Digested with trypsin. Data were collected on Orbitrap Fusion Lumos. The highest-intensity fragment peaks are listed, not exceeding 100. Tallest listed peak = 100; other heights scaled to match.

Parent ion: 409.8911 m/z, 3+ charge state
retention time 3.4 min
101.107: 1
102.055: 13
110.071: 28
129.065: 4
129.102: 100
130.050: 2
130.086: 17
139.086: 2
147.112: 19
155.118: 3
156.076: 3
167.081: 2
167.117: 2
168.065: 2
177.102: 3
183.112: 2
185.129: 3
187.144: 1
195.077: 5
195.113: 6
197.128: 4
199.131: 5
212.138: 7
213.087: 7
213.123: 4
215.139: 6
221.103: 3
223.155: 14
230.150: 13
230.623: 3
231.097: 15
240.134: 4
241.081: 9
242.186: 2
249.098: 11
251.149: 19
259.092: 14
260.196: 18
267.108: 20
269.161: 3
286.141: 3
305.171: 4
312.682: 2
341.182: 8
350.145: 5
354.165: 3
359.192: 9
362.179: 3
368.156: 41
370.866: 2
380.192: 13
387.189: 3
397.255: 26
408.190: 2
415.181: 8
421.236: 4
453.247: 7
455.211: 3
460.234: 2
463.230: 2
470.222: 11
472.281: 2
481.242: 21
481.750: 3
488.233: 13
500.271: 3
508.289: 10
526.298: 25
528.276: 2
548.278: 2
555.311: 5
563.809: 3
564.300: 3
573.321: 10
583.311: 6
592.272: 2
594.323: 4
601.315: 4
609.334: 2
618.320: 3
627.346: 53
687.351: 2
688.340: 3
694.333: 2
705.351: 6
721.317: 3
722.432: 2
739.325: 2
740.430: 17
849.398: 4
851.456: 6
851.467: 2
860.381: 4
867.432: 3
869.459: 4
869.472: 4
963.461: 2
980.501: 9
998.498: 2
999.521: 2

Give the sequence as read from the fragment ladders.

The precursor is at m/z 409.8911, its charge is 3+, and its neutral mass is 1226.651 Da.

y series from the C-terminal end, starting value H2O + H+ (19.018):
y1 147.112: +128.094 = K
y2 260.196: +113.084 = L/I
y3 397.255: +137.059 = H
y4 526.298: +129.043 = E
y5 627.346: +101.048 = T
y6 740.430: +113.084 = L/I
y7 869.472: +129.042 = E
From the last y ion to the intact peptide (MH+): 358.19 = an open gap

The b ions, taken from the N-terminus, build up from a proton (1.007):
b2 230.150: +229.143 = possibly K + T
b3 359.192: +129.042 = E
b4 488.233: +129.041 = E
b5 601.315: +113.082 = L/I

Result: [gap 229.143]EELTEHLK, incomplete where a mass is shown. Any L could be I.

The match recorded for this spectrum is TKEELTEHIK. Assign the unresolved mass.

Gap 229.143 -> TK (229.143)
The peptide's calculated mass is 1226.651 Da.

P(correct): 99%
Fragment matches: imm. K at 101.107, imm. E at 102.055, imm. H at 110.071, y1-H2O at 129.102, y1-NH3 at 130.086, y1 at 147.112, y3++ at 199.131, b2-H2O at 212.138, b2-NH3 at 213.123, b2 at 230.150, y2-H2O at 242.186, y2 at 260.196, y5-H2O++ at 305.171, b3-H2O at 341.182, internal TEH-H2O at 350.145, b3 at 359.192, internal EHI-H2O at 362.179, internal TEH at 368.156, internal EHI at 380.192, internal KEE at 387.189, y3 at 397.255, b4-H2O at 470.222, internal LTEH at 481.242, b4 at 488.233, internal KEEL at 500.271, y4-H2O at 508.289, y4 at 526.298, y9++ at 563.809, a5 at 573.321, b5-H2O at 583.311, b5 at 601.315, y5-H2O at 609.334, y5 at 627.346, y6 at 740.430, y7-H2O at 851.467, y7 at 869.472, y8-H2O at 980.501